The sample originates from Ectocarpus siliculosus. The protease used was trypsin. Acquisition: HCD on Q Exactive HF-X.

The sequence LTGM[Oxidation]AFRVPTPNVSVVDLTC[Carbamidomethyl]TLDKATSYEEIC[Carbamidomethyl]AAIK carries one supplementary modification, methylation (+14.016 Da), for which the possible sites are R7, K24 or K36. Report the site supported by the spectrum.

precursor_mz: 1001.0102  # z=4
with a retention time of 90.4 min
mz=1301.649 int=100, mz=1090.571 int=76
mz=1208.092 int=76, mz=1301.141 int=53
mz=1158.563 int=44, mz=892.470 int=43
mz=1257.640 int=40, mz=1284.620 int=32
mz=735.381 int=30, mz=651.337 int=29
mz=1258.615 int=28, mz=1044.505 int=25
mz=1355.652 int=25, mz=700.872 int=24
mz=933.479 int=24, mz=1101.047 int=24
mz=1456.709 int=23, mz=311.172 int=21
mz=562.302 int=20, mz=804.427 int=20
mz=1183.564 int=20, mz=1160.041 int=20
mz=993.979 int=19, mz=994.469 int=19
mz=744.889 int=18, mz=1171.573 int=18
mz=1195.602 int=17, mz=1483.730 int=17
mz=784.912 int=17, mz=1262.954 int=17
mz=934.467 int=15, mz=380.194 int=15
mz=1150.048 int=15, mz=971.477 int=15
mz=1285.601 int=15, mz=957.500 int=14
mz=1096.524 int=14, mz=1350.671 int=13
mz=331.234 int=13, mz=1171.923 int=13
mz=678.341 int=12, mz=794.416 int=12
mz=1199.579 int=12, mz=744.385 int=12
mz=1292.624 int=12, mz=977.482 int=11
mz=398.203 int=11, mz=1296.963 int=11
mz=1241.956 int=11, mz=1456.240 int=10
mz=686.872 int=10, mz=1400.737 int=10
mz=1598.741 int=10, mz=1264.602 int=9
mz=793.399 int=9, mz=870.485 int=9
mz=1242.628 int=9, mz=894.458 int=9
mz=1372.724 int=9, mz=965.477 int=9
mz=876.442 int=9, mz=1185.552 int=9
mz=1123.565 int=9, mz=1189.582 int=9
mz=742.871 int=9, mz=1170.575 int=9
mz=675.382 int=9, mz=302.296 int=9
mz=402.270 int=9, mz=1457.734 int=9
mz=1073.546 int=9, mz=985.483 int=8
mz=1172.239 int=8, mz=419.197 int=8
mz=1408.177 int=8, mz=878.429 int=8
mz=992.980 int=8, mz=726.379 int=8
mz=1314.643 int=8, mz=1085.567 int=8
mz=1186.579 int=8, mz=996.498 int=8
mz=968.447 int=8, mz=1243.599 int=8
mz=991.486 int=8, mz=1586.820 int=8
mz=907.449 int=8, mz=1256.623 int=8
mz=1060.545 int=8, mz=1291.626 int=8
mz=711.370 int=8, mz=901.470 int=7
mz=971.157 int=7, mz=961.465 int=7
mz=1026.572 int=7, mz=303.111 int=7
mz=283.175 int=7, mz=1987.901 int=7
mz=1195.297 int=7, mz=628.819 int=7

The modification is on K24: LTGM[Oxidation]AFRVPTPNVSVVDLTC[Carbamidomethyl]TLDK[Methyl]ATSYEEIC[Carbamidomethyl]AAIK. There is a fit between y5 at 562.302, y8 at 933.479 and y12 at 1355.652 and K24, and none between y5 at 562.302, y8 at 933.479 and y12 at 1355.652 and K36. There is a fit between b10 at 1090.571, y21²⁺ at 1208.092 and b12 at 1301.649 and K24, and none between b10 at 1090.571, y21²⁺ at 1208.092 and b12 at 1301.649 and R7.

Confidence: 98%
Labelled peaks: {"1301.649": "b12", "1090.571": "b10", "1208.092": "y21²⁺", "1301.141": "y23²⁺", "1158.563": "y20²⁺", "892.470": "b8", "1257.640": "y22²⁺", "1284.620": "y11", "735.381": "b14-H2O²⁺", "651.337": "b12²⁺", "1044.505": "y18²⁺", "1355.652": "y12", "700.872": "b13²⁺", "933.479": "y8", "1101.047": "y19²⁺", "311.172": "internal-PNV", "562.302": "y5", "804.427": "y7", "1183.564": "y10", "993.979": "y17²⁺", "744.889": "b14²⁺ M+1", "784.912": "b15-H2O²⁺", "1262.954": "y34³⁺", "1150.048": "y20-NH3²⁺", "957.500": "b18²⁺", "1096.524": "y9", "1350.671": "y24²⁺", "331.234": "y3", "678.341": "y12²⁺", "1199.579": "y21-NH3²⁺", "744.385": "b14²⁺", "1292.624": "y23-NH3²⁺", "398.203": "internal-PNVS", "1456.240": "y26²⁺", "1400.737": "b13", "793.399": "b7", "675.382": "y6", "402.270": "y4", "1073.546": "b10-NH3", "419.197": "b4", "996.498": "p-H2O⁴⁺", "1586.820": "b15", "971.157": "y26³⁺", "1026.572": "b10-CH4SO", "303.111": "internal-C[Carbamidomethyl]AA"}